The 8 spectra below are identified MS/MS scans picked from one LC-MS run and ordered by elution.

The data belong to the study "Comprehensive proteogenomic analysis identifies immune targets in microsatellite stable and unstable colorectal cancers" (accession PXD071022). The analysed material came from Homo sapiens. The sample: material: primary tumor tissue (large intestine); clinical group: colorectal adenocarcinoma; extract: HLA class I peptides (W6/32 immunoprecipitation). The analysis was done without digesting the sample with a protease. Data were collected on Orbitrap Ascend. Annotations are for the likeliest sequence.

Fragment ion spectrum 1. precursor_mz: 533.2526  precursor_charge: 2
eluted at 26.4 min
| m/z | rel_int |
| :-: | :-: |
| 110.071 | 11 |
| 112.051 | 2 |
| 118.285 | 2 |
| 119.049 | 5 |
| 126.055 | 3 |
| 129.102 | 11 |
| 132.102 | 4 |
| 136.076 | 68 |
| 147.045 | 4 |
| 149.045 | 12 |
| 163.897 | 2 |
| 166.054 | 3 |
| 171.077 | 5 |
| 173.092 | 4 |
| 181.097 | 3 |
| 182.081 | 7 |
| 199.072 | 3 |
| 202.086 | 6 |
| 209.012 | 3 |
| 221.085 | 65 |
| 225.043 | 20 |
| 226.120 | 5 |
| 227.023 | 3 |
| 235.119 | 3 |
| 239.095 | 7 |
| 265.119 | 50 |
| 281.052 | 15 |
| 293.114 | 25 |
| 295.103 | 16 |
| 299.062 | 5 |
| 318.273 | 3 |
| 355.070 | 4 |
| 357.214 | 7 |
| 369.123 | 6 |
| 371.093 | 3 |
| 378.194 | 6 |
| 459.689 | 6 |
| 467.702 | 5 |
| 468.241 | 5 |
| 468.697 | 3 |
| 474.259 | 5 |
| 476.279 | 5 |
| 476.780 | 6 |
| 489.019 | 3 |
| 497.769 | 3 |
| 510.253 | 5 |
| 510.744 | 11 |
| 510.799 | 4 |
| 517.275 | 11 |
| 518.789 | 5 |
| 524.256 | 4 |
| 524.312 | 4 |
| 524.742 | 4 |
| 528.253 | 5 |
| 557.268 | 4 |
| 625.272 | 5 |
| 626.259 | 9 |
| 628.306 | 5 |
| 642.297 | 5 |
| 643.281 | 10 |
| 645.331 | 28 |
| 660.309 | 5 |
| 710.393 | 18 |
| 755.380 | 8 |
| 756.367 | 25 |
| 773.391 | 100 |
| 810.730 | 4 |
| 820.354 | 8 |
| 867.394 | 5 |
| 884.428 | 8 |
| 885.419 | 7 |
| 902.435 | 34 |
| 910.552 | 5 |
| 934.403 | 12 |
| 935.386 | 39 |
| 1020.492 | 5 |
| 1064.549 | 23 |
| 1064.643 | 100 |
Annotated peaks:
132.102: y1 +L
517.275: y4 +RDN
645.331: y5 +Q
773.391: y6 +Q
902.435: y7 +E
293.114: b2 +YE
820.354: b6
934.403: b7 +N
467.702: b7(2+)
628.306: y5-NH3
755.380: y6-H2O
756.367: y6-NH3
378.194: y6-H2O(2+)
884.428: y7-H2O
265.119: a2
524.742: p-NH3(2+)
528.253: int(QQRD)
136.076: imm. Y
Best candidate: YEQQRDNL
Confidence in the match: confident, 99%
Chemical formula: C44H68N14O17
Theoretical neutral mass: 1064.4887 Da
Precursor error: +1.8 ppm
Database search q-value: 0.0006

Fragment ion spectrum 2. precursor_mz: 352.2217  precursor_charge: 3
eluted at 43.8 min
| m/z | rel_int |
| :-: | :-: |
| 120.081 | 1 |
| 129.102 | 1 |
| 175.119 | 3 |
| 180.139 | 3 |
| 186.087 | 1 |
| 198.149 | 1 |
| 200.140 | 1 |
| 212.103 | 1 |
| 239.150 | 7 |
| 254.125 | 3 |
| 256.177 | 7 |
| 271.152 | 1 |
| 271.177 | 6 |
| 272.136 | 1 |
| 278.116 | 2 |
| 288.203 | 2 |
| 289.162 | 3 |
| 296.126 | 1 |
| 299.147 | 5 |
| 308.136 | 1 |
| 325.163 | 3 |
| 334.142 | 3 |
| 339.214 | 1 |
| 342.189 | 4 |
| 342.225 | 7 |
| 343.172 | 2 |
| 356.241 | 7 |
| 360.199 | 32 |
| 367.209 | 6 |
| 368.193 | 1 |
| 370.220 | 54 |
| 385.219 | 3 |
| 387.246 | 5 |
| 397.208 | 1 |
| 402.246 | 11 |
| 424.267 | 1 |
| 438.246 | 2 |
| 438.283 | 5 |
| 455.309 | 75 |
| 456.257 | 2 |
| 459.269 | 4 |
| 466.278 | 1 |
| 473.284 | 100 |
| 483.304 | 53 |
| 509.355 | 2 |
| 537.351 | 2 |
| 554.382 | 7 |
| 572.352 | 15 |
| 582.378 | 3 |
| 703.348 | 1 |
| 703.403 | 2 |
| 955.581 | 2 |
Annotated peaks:
288.203: y2 +RL
402.246: y3 +N
473.284: y4 +A
572.352: y5 +V
955.581: y8 +RNI
256.177: b2 +VR
370.220: b3 +N
483.304: b4 +I
582.378: b5 +V
271.177: y2-NH3
385.219: y3-NH3
456.257: y4-NH3
239.150: b2-NH3
120.081: b2-NH3(2+)
466.278: b4-NH3
342.225: a3
455.309: a4
554.382: a5
186.087: int(AN)
271.152: int(RN)
342.189: int(ANR)
Best candidate: VRNIVANRL
Confidence in the match: confident, 99%
Chemical formula: C45H83N17O12
Theoretical neutral mass: 1053.6407 Da
Precursor error: +2.4 ppm
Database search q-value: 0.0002

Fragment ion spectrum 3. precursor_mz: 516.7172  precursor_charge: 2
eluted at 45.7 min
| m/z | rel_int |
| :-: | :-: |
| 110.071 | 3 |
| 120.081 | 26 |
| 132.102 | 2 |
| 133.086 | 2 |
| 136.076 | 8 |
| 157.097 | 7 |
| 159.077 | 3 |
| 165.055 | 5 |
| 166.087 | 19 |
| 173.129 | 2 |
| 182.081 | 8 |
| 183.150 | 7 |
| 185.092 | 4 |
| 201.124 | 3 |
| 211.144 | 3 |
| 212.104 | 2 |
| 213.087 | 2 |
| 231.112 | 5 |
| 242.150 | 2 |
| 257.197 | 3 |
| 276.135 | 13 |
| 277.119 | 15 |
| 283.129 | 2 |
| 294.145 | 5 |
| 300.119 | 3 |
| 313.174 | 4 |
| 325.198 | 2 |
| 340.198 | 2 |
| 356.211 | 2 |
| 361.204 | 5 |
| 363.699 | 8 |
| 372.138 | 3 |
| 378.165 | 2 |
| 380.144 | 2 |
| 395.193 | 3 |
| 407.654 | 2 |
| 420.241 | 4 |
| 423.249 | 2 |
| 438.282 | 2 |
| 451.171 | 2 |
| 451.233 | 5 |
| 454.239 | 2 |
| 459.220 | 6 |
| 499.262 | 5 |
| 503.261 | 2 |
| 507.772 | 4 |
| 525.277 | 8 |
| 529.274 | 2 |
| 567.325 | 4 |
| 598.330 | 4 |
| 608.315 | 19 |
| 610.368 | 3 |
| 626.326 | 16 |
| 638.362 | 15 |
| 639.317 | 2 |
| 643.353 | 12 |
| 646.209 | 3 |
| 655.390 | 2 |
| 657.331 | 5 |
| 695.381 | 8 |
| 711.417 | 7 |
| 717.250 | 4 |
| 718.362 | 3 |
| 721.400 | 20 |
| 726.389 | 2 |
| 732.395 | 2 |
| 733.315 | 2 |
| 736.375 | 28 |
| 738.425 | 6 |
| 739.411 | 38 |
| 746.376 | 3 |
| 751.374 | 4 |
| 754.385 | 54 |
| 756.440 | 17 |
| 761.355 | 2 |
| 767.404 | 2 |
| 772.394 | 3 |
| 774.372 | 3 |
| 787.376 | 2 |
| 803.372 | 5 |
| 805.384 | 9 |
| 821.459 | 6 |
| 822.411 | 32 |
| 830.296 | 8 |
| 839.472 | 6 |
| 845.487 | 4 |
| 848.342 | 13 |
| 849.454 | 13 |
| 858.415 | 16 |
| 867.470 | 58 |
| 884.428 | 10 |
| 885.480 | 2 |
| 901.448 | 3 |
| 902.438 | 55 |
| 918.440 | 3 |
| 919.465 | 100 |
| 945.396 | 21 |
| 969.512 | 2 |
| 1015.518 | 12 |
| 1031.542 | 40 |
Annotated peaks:
132.102: y1 +L
340.198: y3 +HA
503.261: y4 +Y
733.315: y6 +DD
848.342: y7 +D
945.396: y8 +P
185.092: b2 +SP
300.119: b3 +D
830.296: b7
451.171: b8(2+) +A
157.097: a2
110.071: imm. H
136.076: imm. Y
Best candidate: SPDDDYHAL
Confidence in the match: fairly confident, 90%
Chemical formula: C44H61N11O18
Theoretical neutral mass: 1031.4196 Da
Precursor error: +0.2 ppm
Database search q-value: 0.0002
Looks chimeric with: LPAREATQF/2 at m/z 516.78, with y1 166.087, b2 211.144, y2 294.145, y3 395.193, b4 438.282, b5 567.325, b6 638.362, b7 739.411, y6 751.374, y7 822.411, b8 867.470, y8 919.465

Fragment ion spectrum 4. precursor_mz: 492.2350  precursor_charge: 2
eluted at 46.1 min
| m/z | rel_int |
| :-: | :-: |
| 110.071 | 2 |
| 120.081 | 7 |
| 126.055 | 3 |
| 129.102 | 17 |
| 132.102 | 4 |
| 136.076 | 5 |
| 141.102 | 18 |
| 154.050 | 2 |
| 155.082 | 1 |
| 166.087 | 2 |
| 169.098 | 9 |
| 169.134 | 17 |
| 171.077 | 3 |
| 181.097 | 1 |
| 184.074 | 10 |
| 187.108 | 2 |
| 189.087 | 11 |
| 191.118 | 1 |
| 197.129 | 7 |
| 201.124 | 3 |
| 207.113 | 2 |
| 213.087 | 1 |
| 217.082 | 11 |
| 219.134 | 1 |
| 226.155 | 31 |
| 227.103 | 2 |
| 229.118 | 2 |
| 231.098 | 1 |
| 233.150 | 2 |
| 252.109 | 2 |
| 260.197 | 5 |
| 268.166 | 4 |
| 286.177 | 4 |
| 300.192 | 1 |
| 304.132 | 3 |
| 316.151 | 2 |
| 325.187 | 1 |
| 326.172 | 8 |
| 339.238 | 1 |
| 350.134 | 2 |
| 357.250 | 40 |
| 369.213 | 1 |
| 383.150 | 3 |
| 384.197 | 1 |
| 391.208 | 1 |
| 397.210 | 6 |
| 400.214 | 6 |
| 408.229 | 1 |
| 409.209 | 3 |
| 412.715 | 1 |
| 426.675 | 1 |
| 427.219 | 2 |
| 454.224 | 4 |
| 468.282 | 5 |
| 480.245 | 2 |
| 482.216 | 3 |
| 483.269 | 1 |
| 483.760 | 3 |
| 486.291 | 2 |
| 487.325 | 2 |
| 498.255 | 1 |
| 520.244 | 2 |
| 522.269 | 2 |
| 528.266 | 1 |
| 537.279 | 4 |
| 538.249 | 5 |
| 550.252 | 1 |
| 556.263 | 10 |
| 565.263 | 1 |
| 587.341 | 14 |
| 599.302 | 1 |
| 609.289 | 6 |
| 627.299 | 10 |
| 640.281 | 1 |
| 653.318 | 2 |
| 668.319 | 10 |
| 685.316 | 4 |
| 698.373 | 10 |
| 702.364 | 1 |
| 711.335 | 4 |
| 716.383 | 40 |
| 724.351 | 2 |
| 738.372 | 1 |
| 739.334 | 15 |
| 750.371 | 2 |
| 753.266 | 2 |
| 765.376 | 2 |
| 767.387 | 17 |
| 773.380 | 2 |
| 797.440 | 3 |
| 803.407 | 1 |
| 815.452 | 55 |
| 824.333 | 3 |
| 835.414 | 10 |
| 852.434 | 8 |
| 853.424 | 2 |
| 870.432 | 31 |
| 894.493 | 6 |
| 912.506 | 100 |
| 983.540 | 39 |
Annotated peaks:
132.102: y1 +L
286.177: y3 +PG
537.279: y5 +NH
668.319: y6 +M
767.387: y7 +V
384.197: y7(2+)
217.082: b2 +SE
316.151: b3 +V
189.087: a2
110.071: imm. H
Best candidate: SEVMNHPGL
Confidence in the match: fairly confident, 90%
Chemical formula: C41H66N12O14S
Theoretical neutral mass: 982.4542 Da
Precursor error: +1.3 ppm
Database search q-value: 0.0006
Looks chimeric with: APVETEPKL/2 at m/z 492.28, with b2 169.098, y2 260.197, b3 268.166, y3 357.250, b4 397.210, y4 486.291, b5 498.255, y5 587.341, b6 627.299, y6 716.383, b7 724.351, y7 815.452, y8 912.506

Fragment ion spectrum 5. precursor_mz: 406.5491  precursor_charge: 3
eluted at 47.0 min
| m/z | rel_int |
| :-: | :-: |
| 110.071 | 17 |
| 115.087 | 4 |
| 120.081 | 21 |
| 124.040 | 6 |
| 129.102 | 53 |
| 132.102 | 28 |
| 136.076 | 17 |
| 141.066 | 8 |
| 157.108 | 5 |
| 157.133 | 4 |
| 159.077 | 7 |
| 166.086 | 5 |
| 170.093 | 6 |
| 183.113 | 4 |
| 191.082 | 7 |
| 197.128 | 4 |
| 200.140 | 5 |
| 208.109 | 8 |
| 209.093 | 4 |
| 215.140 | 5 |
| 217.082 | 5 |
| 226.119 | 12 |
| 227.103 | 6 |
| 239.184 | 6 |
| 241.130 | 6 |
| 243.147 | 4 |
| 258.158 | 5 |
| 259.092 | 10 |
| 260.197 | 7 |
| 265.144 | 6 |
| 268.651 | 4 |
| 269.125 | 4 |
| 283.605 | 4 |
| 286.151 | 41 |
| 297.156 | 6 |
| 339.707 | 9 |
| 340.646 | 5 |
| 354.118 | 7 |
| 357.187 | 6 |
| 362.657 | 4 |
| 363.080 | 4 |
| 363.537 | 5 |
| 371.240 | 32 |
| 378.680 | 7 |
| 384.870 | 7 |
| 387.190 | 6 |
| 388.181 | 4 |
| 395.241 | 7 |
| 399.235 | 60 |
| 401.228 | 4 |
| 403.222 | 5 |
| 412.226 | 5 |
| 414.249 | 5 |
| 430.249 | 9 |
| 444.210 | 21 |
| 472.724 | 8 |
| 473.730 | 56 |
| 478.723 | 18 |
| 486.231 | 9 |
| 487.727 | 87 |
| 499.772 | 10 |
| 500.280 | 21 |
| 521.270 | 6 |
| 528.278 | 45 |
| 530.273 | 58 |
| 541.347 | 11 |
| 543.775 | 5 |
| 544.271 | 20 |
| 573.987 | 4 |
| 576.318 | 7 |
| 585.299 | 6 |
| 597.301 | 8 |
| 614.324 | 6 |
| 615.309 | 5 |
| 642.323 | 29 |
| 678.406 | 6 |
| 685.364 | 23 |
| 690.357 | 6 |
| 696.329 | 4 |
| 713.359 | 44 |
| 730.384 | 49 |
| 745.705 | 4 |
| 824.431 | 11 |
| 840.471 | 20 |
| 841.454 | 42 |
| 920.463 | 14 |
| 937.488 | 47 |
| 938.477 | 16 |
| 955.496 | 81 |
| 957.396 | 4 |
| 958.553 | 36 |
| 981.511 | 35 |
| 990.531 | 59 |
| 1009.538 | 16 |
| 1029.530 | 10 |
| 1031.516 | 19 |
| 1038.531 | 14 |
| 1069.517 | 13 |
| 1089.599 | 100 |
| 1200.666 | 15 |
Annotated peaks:
132.102: y1 +L
576.318: y5
690.357: y6 +N
286.151: b2 +RE
399.235: b3 +L
528.278: b4 +E
642.323: b5 +N
713.359: b6 +A
357.187: b6(2+)
841.454: b7 +K
955.496: b8 +N
543.775: b9(2+) +M
269.125: b2-NH3
696.329: b6-NH3
824.431: b7-NH3
412.226: b7-H2O(2+)
937.488: b8-H2O
938.477: b8-NH3
1069.517: b9-NH3
258.158: a2
371.240: a3
500.280: a4
614.324: a5
685.364: a6
Best candidate: RELENAKNML
Confidence in the match: confident, 99%
Chemical formula: C50H88N16O17S
Theoretical neutral mass: 1216.6234 Da
Precursor error: +1.7 ppm
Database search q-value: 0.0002

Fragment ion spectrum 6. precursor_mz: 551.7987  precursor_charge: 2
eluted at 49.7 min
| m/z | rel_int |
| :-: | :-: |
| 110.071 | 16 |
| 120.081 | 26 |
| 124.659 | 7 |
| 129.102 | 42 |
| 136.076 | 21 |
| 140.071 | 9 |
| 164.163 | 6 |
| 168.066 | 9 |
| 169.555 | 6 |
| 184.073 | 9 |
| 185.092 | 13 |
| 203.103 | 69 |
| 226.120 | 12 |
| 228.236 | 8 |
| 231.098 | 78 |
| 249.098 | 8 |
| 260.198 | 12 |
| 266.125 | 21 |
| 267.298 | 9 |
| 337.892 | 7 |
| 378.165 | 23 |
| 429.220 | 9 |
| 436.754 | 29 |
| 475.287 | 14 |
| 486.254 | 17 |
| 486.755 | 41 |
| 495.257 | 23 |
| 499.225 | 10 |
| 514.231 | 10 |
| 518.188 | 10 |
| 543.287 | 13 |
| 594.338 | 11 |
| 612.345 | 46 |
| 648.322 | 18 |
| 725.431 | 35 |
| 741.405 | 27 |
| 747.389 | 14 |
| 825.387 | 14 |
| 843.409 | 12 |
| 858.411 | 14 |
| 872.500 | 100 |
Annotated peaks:
260.198: y2 +KL
475.287: y4 +QS
612.345: y5 +H
725.431: y6 +L
872.500: y7 +F
436.754: y7(2+)
231.098: b2 +TE
378.165: b3 +F
843.409: b7
486.254: b8(2+) +K
594.338: y5-H2O
825.387: b7-H2O
203.103: a2
543.287: p-NH3(2+)
266.125: int(HQ)
110.071: imm. H
120.081: imm. F
Best candidate: TEFLHQSKL
Confidence in the match: confident, 99%
Chemical formula: C50H79N13O15
Theoretical neutral mass: 1101.5819 Da
Precursor error: +0.9 ppm
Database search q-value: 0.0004

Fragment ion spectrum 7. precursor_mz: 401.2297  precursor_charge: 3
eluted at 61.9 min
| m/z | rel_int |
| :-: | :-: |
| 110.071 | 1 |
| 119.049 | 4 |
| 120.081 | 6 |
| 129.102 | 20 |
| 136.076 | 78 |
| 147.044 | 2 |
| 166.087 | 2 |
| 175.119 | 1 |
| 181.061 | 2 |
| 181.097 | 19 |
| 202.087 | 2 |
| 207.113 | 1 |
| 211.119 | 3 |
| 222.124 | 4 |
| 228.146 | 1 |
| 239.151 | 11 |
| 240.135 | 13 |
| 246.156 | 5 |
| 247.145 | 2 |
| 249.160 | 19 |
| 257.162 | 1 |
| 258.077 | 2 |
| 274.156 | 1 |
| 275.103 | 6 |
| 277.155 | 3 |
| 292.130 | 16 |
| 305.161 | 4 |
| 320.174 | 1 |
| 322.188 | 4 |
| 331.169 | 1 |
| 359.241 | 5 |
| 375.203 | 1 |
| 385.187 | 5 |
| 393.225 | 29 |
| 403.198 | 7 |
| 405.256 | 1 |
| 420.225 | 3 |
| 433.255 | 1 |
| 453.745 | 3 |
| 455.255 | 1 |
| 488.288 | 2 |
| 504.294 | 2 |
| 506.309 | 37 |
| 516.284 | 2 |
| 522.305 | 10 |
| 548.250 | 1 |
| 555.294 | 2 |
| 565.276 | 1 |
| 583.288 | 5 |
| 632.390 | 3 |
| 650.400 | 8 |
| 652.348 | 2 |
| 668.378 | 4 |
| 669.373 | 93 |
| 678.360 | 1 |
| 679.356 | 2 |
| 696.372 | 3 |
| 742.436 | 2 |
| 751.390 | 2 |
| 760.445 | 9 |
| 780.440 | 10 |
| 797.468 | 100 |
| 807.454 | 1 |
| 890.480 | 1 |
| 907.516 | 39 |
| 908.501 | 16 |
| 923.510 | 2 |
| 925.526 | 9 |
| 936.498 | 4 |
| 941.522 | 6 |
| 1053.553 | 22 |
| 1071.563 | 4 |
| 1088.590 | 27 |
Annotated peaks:
166.087: y1 +F
322.188: y2 +R
393.225: y3 +A
506.309: y4 +I
669.373: y5 +Y
797.468: y6 +K
925.526: y7 +Q
1088.590: y8 +Y
277.155: b2 +IY
696.372: b5 +QKY
305.161: y2-NH3
652.348: y5-NH3
780.440: y6-NH3
908.501: y7-NH3
1071.563: y8-NH3
516.284: b4-NH3
678.360: b5-H2O
249.160: a2
668.378: a5
228.146: int(AR)
257.162: int(QK)
292.130: int(YQ)
420.225: int(YQK)
504.294: int(YIAR)
583.288: int(YQKY)
120.081: imm. F
136.076: imm. Y
Best candidate: IYQKYIARF
Confidence in the match: confident, 99%
Chemical formula: C59H88N14O13
Theoretical neutral mass: 1200.6655 Da
Precursor error: +1.4 ppm
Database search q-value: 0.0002

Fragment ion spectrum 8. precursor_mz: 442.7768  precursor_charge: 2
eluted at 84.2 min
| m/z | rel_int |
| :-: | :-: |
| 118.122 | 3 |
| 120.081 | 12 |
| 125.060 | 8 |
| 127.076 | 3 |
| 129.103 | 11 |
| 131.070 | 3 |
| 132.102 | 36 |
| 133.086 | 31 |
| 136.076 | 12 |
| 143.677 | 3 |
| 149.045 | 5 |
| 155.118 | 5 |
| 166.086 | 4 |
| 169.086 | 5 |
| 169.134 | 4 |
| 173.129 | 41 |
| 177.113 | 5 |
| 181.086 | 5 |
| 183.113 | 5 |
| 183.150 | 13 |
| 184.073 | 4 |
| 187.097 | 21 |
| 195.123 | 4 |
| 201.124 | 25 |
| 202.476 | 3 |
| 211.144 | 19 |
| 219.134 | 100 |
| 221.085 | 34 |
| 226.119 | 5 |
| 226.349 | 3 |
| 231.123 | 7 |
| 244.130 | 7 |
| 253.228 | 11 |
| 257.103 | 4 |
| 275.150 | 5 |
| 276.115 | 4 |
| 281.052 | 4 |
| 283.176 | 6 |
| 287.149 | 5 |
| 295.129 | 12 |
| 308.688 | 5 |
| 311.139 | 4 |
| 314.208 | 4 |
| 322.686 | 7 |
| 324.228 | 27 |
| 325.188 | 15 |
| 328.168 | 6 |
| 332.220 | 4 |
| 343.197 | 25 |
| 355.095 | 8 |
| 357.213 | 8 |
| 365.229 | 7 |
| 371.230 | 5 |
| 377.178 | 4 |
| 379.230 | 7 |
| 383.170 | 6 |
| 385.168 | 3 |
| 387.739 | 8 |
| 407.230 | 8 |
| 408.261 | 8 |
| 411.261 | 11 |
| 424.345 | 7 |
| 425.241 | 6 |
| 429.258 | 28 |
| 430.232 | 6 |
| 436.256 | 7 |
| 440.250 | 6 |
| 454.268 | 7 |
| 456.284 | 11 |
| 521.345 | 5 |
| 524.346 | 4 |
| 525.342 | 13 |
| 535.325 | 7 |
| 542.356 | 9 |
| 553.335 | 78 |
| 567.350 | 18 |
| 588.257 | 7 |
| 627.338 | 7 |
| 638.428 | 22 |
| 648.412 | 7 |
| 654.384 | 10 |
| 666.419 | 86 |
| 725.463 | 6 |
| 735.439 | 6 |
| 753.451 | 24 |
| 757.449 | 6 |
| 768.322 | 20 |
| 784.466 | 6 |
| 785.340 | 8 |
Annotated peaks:
132.102: y1 +L
219.134: y2 +S
332.220: y3 +I
542.356: y5 +PL
244.130: b2 +KD
343.197: b3 +V
440.250: b4 +P
553.335: b5 +L
666.419: b6 +I
753.451: b7 +S
201.124: y2-H2O
314.208: y3-H2O
524.346: y5-H2O
226.119: b2-H2O
325.188: b3-H2O
535.325: b5-H2O
648.412: b6-H2O
735.439: b7-H2O
525.342: a5
638.428: a6
183.150: int(PL-CO)
211.144: int(PL)
324.228: int(PLI)
411.261: int(PLIS)
425.241: int(DVPL)
Best candidate: KDVPLISL
Confidence in the match: confident, 99%
Chemical formula: C41H73N9O12
Theoretical neutral mass: 883.5379 Da
Precursor error: +1.3 ppm
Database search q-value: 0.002